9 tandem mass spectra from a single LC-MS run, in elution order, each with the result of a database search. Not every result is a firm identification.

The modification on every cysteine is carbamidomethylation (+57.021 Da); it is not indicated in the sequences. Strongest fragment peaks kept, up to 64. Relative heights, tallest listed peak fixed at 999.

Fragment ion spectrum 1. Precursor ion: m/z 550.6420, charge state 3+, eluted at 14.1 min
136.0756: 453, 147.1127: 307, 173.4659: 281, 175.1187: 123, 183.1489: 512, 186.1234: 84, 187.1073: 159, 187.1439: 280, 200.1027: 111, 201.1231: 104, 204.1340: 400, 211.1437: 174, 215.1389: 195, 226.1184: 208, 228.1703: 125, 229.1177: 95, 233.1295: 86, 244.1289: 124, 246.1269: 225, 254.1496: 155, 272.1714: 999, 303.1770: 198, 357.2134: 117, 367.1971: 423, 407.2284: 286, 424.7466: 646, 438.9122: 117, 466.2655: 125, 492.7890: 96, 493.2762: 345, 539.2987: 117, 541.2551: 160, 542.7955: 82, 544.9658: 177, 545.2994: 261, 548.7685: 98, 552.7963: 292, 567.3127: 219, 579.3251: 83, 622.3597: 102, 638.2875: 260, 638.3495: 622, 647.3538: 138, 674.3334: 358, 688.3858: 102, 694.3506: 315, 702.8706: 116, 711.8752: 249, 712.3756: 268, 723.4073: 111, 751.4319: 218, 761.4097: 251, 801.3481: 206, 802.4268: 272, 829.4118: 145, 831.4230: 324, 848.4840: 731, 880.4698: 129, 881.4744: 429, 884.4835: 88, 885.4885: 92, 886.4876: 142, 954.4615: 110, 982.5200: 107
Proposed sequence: no peptide assigned

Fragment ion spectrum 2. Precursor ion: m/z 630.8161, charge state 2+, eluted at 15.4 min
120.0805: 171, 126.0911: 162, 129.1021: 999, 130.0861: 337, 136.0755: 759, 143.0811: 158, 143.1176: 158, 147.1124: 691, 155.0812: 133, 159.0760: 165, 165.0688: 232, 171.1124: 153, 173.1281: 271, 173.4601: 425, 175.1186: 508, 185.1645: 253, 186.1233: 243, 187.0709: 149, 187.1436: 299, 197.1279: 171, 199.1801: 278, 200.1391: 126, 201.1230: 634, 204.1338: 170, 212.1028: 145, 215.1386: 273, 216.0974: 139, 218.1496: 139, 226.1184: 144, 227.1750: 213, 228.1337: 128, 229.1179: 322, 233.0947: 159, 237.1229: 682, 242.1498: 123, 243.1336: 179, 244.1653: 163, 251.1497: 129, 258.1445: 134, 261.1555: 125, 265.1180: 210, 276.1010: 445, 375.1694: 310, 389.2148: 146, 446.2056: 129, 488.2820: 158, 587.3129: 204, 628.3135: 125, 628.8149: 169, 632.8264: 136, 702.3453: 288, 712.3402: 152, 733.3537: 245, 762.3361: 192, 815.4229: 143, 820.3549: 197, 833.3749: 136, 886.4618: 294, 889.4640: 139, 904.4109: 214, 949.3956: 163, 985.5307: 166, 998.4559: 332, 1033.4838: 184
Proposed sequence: M[Oxidation]QVAIDGPASAGK
Posterior probability: 0.95
Chemical formula: C52H89N15O19S; Calculated mass: 1259.6180 Da
Matched peaks: y1 (147.1124), y2 (204.1338), y7 (587.3129), y8 (702.3453), y9 (815.4229), y10 (886.4618), y11 (985.5307), b2 (276.1010), b3 (375.1694), b4 (446.2056), y1-H2O (129.1021), y1-NH3 (130.0861), y2-H2O (186.1233), y3-NH3 (258.1445), b2-CH4SO (212.1028), int. SAG (216.0974), int. GPA (226.1184)

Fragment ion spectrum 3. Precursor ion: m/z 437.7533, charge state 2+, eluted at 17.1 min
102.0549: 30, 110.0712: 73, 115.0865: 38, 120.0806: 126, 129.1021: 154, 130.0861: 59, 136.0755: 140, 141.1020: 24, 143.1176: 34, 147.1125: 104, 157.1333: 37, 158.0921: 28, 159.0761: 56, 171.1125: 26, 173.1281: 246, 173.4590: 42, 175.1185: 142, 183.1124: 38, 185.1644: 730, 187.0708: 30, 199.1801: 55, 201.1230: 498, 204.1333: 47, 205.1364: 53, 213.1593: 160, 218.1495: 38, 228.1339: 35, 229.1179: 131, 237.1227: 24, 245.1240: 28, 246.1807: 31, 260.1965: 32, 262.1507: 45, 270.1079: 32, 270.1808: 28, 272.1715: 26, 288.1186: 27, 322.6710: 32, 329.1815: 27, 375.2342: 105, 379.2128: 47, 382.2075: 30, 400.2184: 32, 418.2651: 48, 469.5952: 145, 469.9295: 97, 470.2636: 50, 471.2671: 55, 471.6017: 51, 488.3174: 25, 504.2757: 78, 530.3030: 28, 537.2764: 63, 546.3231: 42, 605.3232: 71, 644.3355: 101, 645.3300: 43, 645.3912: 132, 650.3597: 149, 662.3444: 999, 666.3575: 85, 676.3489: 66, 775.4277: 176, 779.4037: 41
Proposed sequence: VLGTELSR
Posterior probability: 0.99
Chemical formula: C37H67N11O13; Calculated mass: 873.4920 Da
Matched peaks: y1 (175.1185), y2 (262.1507), y3 (375.2342), y4 (504.2757), y5 (605.3232), y6 (662.3444), y7 (775.4277), b2 (213.1593), b3 (270.1808), y1-NH3 (158.0921), y2-NH3 (245.1240), y6-H2O (644.3355), y6-H2O^2+ (322.6710), y7-H2O^2+ (379.2128), a2 (185.1644), int. LG-CO (143.1176), int. GT (159.0761), int. LG (171.1125), int. LS-CO (173.1281), int. LS-H2O (183.1124), int. LS (201.1230), int. GTE-H2O (270.1079), int. GTE (288.1186), imm E (102.0549)

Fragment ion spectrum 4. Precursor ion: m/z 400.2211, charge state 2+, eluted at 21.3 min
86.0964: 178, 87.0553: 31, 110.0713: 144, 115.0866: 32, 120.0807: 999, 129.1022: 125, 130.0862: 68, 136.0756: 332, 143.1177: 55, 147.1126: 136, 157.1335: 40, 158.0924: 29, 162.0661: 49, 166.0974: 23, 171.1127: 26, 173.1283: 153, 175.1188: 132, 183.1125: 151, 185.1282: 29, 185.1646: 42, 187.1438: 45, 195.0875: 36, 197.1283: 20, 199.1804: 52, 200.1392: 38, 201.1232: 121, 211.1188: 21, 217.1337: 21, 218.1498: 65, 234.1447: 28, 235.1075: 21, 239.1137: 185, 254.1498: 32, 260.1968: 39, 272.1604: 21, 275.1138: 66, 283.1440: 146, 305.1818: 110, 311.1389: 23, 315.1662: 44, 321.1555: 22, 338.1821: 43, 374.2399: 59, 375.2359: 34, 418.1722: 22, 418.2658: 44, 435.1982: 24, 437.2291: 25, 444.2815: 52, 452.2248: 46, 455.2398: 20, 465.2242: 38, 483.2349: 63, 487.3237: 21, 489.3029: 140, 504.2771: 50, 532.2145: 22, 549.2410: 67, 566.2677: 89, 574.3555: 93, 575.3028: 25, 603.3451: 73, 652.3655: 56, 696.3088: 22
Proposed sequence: FYALSAK
Posterior probability: 0.95
Chemical formula: C39H58N8O10; Calculated mass: 798.4276 Da
Matched peaks: y1 (147.1126), y2 (218.1498), y3 (305.1818), y4 (418.2658), y5 (489.3029), y6 (652.3655), b2 (311.1389), y1-H2O (129.1022), y1-NH3 (130.0862), y2-H2O (200.1392), y2-NH3 (201.1232), a2 (283.1440), int. AL-CO (157.1335), int. AL (185.1282), int. YA (235.1075), int. ALS-H2O (254.1498), int. ALS (272.1604), imm L/I (86.0964), imm F (120.0807), imm Y (136.0756)

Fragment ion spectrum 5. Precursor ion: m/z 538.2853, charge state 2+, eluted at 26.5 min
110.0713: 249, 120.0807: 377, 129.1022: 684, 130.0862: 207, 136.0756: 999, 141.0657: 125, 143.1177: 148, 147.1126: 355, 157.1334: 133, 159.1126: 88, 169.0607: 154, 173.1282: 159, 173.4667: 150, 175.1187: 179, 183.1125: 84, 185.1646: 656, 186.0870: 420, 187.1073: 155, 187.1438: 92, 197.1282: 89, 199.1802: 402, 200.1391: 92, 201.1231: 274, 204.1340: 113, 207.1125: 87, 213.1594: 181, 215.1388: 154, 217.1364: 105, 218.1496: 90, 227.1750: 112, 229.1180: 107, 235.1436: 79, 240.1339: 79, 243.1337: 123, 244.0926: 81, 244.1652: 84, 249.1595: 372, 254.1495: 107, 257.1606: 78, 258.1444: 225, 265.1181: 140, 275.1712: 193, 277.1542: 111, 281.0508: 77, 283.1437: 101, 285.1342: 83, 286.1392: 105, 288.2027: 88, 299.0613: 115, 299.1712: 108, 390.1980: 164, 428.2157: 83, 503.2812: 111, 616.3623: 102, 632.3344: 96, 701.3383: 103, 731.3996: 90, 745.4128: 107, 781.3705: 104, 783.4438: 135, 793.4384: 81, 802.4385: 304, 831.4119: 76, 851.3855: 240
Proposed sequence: TLDEIDLAGK picked at isotope +1
Posterior probability: 0.85
Other contenders: none of these - 0.15
Chemical formula: C46H79N11O18; Calculated mass: 1073.5605 Da
Matched peaks: y1 (147.1126), y2 (204.1340), y3 (275.1712), y5 (503.2812), y6 (616.3623), y7 (745.4128), b2 (215.1388), y1-H2O (129.1022), y1-NH3 (130.0862), y2-NH3 (187.1073), y3-H2O (257.1606), y3-NH3 (258.1444), b2-H2O (197.1282), a2 (187.1438)

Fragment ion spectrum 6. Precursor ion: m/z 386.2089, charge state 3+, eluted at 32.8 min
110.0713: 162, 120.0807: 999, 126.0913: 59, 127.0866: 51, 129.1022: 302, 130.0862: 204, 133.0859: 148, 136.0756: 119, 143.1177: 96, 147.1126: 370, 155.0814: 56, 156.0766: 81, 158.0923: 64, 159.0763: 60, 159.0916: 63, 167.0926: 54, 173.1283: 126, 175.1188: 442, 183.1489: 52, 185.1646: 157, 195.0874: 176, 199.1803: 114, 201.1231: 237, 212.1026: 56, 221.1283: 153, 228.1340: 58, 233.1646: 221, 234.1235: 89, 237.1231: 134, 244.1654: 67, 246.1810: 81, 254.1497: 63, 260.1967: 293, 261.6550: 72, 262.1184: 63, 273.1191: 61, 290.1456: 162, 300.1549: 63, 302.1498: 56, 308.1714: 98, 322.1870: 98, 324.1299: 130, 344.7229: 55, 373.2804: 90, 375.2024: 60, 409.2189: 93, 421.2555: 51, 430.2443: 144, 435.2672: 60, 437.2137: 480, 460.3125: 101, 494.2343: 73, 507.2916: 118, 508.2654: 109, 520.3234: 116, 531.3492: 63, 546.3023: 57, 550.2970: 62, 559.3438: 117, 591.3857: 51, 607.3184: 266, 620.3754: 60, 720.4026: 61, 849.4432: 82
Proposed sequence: HVADALLDFR
Posterior probability: 0.90
Chemical formula: C52H81N15O15; Calculated mass: 1155.6037 Da
Matched peaks: y1 (175.1188), y2 (322.1870), y3 (437.2137), y4 (550.2970), y7 (849.4432), b3 (308.1714), b4^2+ (212.1026), b5 (494.2343), b6 (607.3184), b7 (720.4026), y1-NH3 (158.0923), int. DAL (300.1549), imm H (110.0713), imm F (120.0807)

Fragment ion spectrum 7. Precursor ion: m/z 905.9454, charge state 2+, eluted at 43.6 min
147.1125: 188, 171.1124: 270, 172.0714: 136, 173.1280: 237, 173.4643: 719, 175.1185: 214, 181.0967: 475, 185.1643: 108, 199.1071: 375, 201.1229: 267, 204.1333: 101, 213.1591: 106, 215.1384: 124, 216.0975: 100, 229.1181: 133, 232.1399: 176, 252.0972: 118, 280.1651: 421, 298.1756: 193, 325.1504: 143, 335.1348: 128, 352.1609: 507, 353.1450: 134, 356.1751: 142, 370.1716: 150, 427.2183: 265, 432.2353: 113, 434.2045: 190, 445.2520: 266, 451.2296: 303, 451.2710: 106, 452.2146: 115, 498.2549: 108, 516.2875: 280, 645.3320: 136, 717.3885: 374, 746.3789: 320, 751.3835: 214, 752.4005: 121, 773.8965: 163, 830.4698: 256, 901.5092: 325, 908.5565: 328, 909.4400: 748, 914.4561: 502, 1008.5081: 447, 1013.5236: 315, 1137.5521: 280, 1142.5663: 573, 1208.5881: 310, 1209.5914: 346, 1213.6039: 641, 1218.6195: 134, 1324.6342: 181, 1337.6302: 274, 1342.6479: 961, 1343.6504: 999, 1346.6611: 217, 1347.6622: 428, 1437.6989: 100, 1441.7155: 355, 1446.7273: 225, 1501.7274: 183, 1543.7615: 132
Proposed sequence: no peptide assigned

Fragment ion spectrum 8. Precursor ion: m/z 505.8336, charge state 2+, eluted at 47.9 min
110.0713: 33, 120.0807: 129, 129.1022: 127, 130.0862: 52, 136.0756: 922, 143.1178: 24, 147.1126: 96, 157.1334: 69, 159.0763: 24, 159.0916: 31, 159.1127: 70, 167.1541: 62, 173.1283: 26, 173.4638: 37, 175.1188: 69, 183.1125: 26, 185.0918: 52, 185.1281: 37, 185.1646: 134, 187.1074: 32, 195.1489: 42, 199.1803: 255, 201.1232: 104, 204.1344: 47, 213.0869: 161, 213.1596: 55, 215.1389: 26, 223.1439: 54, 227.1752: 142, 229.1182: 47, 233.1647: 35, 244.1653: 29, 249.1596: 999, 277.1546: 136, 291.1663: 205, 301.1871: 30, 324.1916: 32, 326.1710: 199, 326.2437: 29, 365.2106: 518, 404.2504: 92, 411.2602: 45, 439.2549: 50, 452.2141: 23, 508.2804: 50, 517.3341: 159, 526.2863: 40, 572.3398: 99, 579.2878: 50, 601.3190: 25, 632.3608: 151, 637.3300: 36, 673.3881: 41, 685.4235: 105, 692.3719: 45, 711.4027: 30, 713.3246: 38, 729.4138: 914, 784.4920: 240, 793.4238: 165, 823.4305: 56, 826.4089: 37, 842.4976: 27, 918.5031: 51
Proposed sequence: IIVASLLGPK
Posterior probability: 0.65
Other contenders: none of these - 0.35
Matched peaks: y1 (147.1126), y2 (244.1653), y3 (301.1871), y7 (685.4235), y8 (784.4920), b2 (227.1752), b3 (326.2437), y1-H2O (129.1022), y1-NH3 (130.0862), a2 (199.1803)

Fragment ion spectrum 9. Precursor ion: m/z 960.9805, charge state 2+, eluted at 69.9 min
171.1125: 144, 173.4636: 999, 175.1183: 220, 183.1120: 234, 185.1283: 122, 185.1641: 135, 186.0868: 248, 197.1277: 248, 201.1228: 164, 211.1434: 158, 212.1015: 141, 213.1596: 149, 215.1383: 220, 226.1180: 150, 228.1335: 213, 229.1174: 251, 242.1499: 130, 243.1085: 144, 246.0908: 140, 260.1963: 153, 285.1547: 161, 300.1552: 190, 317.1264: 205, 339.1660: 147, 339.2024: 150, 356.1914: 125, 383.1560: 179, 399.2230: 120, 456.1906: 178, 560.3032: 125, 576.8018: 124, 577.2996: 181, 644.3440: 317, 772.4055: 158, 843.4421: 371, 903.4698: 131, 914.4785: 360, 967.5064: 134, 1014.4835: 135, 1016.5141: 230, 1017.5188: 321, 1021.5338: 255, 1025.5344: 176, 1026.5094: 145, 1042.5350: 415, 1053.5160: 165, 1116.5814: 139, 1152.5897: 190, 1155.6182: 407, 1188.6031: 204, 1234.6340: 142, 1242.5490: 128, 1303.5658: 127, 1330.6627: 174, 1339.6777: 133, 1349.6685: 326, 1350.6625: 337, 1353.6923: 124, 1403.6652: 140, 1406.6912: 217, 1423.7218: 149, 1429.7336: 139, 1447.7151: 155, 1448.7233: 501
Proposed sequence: unassigned

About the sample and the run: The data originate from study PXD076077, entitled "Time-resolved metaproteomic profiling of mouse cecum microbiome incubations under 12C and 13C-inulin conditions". Proteolysis: trypsin. The instrument was Orbitrap Fusion, and the fragmentation method was HCD.